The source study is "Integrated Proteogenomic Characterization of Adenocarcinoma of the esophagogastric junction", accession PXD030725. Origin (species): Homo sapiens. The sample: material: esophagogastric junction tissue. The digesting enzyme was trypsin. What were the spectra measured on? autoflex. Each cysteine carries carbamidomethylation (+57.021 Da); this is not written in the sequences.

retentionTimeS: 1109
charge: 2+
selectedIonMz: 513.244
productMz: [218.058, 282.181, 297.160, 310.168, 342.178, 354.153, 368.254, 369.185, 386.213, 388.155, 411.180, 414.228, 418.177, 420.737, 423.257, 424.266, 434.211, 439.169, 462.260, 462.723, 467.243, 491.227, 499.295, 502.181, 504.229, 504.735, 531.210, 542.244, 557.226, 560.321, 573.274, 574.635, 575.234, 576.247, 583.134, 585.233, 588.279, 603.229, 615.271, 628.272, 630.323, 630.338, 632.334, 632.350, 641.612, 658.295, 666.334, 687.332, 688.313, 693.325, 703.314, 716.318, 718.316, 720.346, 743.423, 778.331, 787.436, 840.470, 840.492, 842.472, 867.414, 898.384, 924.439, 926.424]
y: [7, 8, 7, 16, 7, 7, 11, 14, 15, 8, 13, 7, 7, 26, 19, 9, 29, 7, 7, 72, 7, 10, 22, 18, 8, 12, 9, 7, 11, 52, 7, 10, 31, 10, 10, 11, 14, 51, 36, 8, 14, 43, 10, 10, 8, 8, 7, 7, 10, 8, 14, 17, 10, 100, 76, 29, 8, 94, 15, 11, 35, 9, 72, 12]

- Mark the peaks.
  411.180: internal CHL, 423.257: y3, 434.211: y6++, 462.723: y7++, 502.181: internal GFCH, 504.735: parent-NH3++, 560.321: y4, 575.234: a5, 603.229: b5, 703.314: y5-NH3, 716.318: b6, 720.346: y5, 867.414: y6, 924.439: y7

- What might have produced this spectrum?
  * TGFCHLYK (0.99)
Probable co-eluting peptide: GKPLMLNPR, charge 2, m/z 513.30; its peaks: 386.213: y3, 499.295: y4, 630.338: y5, 743.423: y6, 840.470: y7